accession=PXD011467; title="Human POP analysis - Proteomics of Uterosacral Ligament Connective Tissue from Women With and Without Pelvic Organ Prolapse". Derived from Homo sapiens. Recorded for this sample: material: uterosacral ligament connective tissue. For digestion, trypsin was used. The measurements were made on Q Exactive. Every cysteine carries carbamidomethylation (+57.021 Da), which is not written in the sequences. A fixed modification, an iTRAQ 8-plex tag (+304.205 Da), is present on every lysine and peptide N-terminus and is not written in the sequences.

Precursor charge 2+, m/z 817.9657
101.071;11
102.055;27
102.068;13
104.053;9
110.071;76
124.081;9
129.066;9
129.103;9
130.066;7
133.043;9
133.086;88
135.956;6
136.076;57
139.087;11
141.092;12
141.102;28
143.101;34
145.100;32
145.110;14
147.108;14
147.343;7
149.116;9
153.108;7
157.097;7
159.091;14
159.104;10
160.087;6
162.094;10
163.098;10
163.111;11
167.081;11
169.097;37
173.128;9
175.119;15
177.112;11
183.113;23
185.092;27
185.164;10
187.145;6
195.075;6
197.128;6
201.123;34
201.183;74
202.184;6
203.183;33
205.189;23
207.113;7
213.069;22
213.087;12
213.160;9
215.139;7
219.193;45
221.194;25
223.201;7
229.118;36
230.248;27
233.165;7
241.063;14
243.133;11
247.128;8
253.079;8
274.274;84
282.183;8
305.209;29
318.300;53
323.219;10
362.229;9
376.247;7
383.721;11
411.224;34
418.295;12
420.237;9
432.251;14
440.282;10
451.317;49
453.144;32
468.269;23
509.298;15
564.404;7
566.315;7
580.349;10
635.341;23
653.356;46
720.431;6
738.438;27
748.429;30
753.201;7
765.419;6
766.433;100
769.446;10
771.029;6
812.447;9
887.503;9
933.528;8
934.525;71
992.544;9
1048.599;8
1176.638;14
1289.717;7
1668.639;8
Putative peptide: GFGSLPALEVLDL
Conf.: 0.99
PTMs: only the fixed ones; Error: -4.0 ppm; Matched intensity: 22%; Bond coverage: 8 of 12; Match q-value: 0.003; Source protein: Ras suppressor protein 1 (RSU1, Q15404); Termini: one end was not made by the enzyme
Matched peaks: 247.128 y2 | 362.229 b1 | 509.298 b2 | 566.315 b3 | 653.356 b4 | 766.433 b5 | 934.525 b7 | 1176.638 b9 | 229.118 y2-H2O | 635.341 b4-H2O | 748.429 b5-H2O | 738.438 a5 | 102.055 imm(E) | 305.209 tag ion